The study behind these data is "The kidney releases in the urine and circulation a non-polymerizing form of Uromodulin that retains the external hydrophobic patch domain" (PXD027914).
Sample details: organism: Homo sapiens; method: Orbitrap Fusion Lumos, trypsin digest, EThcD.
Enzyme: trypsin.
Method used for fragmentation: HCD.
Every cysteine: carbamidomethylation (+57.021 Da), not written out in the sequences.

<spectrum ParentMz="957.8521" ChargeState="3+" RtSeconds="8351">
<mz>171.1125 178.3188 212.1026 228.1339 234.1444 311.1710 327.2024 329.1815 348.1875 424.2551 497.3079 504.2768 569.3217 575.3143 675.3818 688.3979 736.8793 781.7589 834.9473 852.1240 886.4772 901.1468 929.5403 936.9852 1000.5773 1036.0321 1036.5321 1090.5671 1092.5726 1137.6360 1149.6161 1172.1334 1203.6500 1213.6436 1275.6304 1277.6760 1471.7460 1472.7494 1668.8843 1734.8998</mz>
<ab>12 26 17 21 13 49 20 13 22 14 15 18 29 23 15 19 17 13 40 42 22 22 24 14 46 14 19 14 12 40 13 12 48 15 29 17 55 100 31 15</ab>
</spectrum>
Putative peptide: AVFPNPDHVLLPGMFVHAQLLAGVNSK, probability 99%
PTMs: none | Calculated monoisotopic mass: 2870.5265 Da | Error: +2.8 ppm | Bond coverage: 14 of 26 | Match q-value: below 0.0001 | Precursor neutral mass: 2870.534 Da
Annotation: 234.1444 -> y2 | 348.1875 -> y3 | 504.2768 -> y5 | 575.3143 -> y6 | 688.3979 -> y7 | 929.5403 -> y9 | 1000.5773 -> y10 | 1137.6360 -> y11 | 569.3217 -> y11 2+ | 1668.8843 -> y16 | 834.9473 -> y16 2+ | 1172.1334 -> y22 2+ | 1277.6760 -> y24 2+ | 852.1240 -> y24 3+ | 901.1468 -> y25 3+ | 171.1125 -> b2 | 1090.5671 -> b10 | 1203.6500 -> b11 | 1734.8998 -> b16 | 1036.0321 -> b19 2+ | 1092.5726 -> b20 2+ | 1471.7460 -> b14-NH3 | 212.1026 -> int PN | 228.1339 -> int AGV | 675.3818 -> int PDHVLL | 1036.5321 -> b19 2+ M+1